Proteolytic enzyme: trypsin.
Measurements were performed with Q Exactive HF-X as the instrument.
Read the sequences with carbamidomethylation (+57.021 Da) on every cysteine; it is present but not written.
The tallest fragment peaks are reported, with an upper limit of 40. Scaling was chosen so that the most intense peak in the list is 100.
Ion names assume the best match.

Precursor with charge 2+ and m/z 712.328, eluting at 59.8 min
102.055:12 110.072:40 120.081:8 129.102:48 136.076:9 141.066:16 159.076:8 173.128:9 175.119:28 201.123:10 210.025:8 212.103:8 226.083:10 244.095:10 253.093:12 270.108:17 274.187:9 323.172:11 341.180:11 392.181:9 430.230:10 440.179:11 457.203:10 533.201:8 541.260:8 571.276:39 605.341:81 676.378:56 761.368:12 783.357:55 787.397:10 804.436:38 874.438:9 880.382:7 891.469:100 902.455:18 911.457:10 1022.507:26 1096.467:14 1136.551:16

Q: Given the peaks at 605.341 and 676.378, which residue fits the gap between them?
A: The distance between the peaks is 71.037, which fits the residue mass of alanine (A), 71.037.

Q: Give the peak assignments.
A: 102.055 Imm-E, 136.076 Imm-Y, 141.066 b2-H2O, 159.076 b2, 175.119 y1, 270.108 b3-H2O, 274.187 y2, 533.201 b5, 605.341 y5, 676.378 y6, 804.436 y7, 874.438 y8-NH3, 891.469 y8, 1022.507 y9, 1136.551 y10

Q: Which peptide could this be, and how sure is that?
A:
1. GTENMSQAPYAVR 0.90

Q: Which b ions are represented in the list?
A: b2 and b5.

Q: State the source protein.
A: Mitochondrial 3-ketoacyl-coa thiolase (DPMN_008950, A0A9D4N0A8, Dreissena polymorpha), residues 121 to 133.

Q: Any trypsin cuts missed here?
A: None were missed.

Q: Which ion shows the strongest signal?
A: The peak at m/z 891.469 belongs to y8, i.e. the last 8 residues (SQAPYAVR), charge 1+.